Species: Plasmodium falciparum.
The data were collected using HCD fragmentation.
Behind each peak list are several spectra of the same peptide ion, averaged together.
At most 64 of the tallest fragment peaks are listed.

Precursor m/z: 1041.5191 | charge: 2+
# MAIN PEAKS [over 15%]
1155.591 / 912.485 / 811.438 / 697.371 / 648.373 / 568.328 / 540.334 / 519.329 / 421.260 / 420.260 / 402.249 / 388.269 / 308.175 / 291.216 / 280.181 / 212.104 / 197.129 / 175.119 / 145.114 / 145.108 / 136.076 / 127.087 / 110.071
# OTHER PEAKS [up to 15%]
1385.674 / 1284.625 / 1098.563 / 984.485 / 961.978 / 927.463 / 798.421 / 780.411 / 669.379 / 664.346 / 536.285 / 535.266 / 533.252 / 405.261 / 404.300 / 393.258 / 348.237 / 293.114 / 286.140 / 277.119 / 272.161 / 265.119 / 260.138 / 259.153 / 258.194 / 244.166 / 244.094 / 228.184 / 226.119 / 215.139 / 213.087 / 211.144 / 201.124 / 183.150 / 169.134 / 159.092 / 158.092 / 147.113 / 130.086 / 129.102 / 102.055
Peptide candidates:
1) [+144.1021]-YIFETEGWTYEVEK[+144.1021], confident
Formula: C93[13C]6H140N18[15N]2O29
Matched intensity: 66%
Source protein: Falcilysin (FLN, Q76NL8)
Protein's organism: Plasmodium falciparum
Labelled peaks: 291.22 y1; 308.18 b1; 421.26 b2; 145.11 intact tag; 420.26 y2; 136.08 Imm-Y; 519.33 y3; 697.37 b4; 568.33 b3; 912.49 y6; 648.37 y4; 811.44 y5; 1155.59 y8; 402.25 y2-H2O; 280.18 a1; 540.33 a3; 984.49 b7; 780.41 b5-H2O; 159.09 Imm-W; 1098.56 y7; 1385.67 y10; 798.42 b5; 293.11 internal YE; 669.38 a4; 927.46 b6; 102.06 Imm-E; 265.12 internal TY; 1284.63 y9; 277.12 internal FE